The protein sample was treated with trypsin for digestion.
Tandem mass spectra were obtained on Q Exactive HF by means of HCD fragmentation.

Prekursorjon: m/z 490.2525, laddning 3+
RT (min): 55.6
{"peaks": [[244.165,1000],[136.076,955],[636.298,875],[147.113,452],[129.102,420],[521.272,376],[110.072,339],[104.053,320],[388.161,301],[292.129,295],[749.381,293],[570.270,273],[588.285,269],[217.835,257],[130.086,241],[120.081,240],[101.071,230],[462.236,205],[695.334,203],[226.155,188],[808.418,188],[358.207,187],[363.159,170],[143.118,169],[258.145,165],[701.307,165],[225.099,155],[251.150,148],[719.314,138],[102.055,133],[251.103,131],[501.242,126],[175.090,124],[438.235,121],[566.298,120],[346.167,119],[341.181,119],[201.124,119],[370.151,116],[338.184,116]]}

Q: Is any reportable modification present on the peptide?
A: Modifications to report: none.

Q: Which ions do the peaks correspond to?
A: y1 (147.113); y3 (438.235); y4 (566.298); y5 (695.334); y6 (808.418); b5 (462.236); y1-18 (129.102); y1-17 (130.086); y2-17 (258.145); a2 (143.118); int(AGY) (292.129); Imm-Q (101.071); Imm-E (102.055); Imm-Y (136.076)

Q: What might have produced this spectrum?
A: VAGYAAQLEQYQK
Confidence in the match: very strong
Probable second peptide in the scan: YSHISMLDYNPK (3+), giving y2 (244.165); b2 (251.103); y3 (358.207); b3 (388.161); b4 (501.242); y4 (521.272); y5 (636.298); b6 (719.314); y6 (749.381)